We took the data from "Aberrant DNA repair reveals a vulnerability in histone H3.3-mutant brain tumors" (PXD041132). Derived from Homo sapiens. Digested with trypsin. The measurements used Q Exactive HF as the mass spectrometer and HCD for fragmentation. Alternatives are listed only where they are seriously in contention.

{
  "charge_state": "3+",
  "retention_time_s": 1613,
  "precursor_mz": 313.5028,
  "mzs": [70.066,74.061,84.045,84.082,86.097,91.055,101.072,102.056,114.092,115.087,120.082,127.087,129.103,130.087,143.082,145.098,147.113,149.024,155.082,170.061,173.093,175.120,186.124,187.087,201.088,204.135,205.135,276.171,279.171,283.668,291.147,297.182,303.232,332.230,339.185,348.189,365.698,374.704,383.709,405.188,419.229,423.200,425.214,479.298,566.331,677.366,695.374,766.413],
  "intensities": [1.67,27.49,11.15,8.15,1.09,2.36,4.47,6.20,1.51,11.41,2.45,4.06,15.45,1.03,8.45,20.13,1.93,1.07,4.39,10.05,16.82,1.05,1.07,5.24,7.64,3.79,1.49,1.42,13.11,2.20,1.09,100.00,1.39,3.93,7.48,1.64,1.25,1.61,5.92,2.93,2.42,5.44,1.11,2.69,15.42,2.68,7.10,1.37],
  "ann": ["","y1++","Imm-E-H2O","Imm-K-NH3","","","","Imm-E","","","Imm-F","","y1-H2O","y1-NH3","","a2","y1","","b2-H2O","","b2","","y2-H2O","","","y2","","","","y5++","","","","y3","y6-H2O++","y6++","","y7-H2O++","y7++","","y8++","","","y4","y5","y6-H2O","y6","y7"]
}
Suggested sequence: TAAESFKGK, probability 0.99
Modified residues: none
Elemental formula: C41H67N11O14
Calculated mass: 937.4869 Da
Matched intensity: 48%
Backbone bonds with an ion: 8 of 8
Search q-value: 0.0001
Protein match: Protein disulfide-isomerase (P4HB, P07237)
Taxon: Homo sapiens
Residues the ladder does not order: none